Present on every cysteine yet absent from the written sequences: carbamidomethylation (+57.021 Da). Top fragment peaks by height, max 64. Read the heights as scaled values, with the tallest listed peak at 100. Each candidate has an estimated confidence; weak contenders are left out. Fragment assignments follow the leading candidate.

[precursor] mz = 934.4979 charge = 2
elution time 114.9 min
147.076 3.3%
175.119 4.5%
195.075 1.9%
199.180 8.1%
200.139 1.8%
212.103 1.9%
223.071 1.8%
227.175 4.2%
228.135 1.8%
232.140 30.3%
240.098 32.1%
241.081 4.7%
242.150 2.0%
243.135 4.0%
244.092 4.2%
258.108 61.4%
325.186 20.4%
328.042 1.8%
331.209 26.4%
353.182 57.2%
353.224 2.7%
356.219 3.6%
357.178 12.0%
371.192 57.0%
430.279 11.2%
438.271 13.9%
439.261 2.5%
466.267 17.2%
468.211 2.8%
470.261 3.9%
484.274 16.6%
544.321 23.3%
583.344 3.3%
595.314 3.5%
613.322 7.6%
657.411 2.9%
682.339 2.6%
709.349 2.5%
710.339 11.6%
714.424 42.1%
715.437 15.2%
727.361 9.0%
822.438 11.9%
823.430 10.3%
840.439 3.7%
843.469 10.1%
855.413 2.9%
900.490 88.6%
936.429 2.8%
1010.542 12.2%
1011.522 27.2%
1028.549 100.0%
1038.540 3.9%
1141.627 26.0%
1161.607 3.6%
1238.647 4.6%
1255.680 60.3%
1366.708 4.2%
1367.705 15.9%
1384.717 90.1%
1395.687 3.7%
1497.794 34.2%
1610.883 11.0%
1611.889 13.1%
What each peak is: 175.12 (y1), 232.14 (y2), 331.21 (y3), 430.28 (y4), 544.32 (y5), 657.41 (y6), 714.42 (y7), 843.47 (y8), 900.49 (y9), 1028.55 (y10), 1141.63 (y11), 1255.68 (y12), 1384.72 (y13), 1497.79 (y14), 1610.88 (y15), 258.11 (b2), 371.19 (b3), 484.27 (b4), 613.32 (b5), 727.36 (b6), 840.44 (b7), 1010.54 (y10-H2O), 1011.52 (y10-NH3), 1238.65 (y12-NH3), 1366.71 (y13-H2O), 240.10 (b2-H2O), 241.08 (b2-NH3), 353.18 (b3-H2O), 466.27 (b4-H2O), 595.31 (b5-H2O), 709.35 (b6-H2O), 710.34 (b6-NH3), 822.44 (b7-H2O), 199.18 (int(LI-CO)), 200.14 (int(NI-CO)), 227.18 (int(LI)), 228.14 (int(NI)), 242.15 (int(QL)), 243.14 (int(IE)), 244.09 (int(EN)), 356.22 (int(LIE)), 357.18 (int(IEN)), 470.26 (int(LIEN)), 1611.89 (y15 isotope)
Best match: EQLIENIQGEGINVVGR (confidence 0.99)
Chemical formula: C79H134N24O28 | Explained intensity: 89% | Cleavages seen: 15 of 16

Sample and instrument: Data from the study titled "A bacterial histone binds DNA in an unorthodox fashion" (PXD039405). Recorded for this sample: organism: Bdellovibrio bacteriovorus; material: cells; extract: whole cell extract; method: Q Exactive, HCD, 120 min gradient. Digest: trypsin. Fragmentation = HCD.